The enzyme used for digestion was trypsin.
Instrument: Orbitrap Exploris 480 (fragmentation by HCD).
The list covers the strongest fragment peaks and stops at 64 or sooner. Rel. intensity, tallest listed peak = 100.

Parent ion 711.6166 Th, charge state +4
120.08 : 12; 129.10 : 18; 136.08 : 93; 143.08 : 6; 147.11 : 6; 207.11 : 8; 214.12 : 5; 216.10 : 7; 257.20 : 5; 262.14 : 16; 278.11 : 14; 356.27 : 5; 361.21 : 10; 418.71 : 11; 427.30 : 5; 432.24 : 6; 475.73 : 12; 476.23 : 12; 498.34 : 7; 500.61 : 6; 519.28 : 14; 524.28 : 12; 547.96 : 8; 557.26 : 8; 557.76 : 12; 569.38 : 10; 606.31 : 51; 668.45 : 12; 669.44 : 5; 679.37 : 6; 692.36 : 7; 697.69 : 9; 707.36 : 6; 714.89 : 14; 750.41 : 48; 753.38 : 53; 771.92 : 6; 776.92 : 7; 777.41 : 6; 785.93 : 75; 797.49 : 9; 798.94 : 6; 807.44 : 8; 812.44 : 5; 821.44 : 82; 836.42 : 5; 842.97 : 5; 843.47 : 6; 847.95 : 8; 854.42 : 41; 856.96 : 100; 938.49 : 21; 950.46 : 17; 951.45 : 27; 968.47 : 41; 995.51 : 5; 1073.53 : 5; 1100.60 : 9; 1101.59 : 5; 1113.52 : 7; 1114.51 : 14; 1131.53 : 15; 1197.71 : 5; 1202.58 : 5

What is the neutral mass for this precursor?
2842.437 Da, from (m/z − 1.00728) × 4.

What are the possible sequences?
* KKVAAAVETSDKEAAAAAYNTFSSAVDK (almost certain)

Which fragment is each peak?
mz,ion
120.08,imm. F
129.10,b2(2+)
136.08,imm. Y
143.08,internal AA
147.11,y1
214.12,internal AAA
216.10,internal NT
257.20,b2
262.14,y2
278.11,internal YN
356.27,b3
361.21,y3
418.71,y8-H2O(2+)
427.30,b4
432.24,y4
475.73,y9-H2O(2+)
476.23,y9-NH3(2+)
498.34,b5
500.61,b15(3+)
519.28,y5
524.28,b16(3+)
547.96,b17(3+)
557.26,y10-H2O(2+)
557.76,y10-NH3(2+)
569.38,b6
606.31,y6
668.45,b7
679.37,b13(2+)
697.69,b21(3+)
707.36,p-NH3(4+)
714.89,b14(2+)
750.41,b15(2+)
753.38,y7
776.92,b16-H2O(2+)
777.41,b16-NH3(2+)
785.93,b16(2+)
797.49,b8
812.44,b17-H2O(2+)
821.44,b17(2+)
836.42,y8-H2O
847.95,b18-H2O(2+)
854.42,y8
856.96,b18(2+)
938.49,b19(2+)
950.46,y9-H2O
951.45,y9-NH3
968.47,y9
995.51,b20(2+)
1100.60,b11
1113.52,y10-H2O
1114.51,y10-NH3
1131.53,y10
1202.58,y11

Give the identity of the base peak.
m/z 856.96 represents b18(2+), namely the first 18 residues (KKVAAAVETSDKEAAAAA), charge 2+.

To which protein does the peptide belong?
Small ribosomal subunit protein bS20 (rpsT, B2UM23), residues 33 to 60.